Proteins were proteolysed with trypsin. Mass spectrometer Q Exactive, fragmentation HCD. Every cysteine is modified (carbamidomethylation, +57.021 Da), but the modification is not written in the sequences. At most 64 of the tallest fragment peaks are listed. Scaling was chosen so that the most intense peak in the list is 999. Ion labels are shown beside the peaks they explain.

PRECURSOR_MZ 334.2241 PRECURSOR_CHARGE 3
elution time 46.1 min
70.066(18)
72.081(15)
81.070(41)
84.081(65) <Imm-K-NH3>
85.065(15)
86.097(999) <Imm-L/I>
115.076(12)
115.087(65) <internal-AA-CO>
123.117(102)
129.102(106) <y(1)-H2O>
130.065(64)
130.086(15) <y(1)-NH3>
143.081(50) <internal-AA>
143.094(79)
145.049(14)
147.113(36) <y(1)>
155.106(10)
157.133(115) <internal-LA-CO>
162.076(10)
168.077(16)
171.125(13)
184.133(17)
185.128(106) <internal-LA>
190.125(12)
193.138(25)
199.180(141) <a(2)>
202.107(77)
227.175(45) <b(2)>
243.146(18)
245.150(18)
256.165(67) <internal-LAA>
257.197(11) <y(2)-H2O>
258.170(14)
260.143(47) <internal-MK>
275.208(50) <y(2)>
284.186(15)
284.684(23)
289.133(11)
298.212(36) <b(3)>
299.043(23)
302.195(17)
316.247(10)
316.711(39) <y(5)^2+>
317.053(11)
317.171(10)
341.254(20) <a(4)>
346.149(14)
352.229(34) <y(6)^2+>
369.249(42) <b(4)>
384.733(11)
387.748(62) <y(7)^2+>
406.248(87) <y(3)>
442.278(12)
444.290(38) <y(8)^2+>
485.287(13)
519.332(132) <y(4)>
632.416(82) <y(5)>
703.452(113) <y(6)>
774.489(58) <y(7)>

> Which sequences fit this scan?
ILAAIIMKK
Assignment confidence: near certain, 99%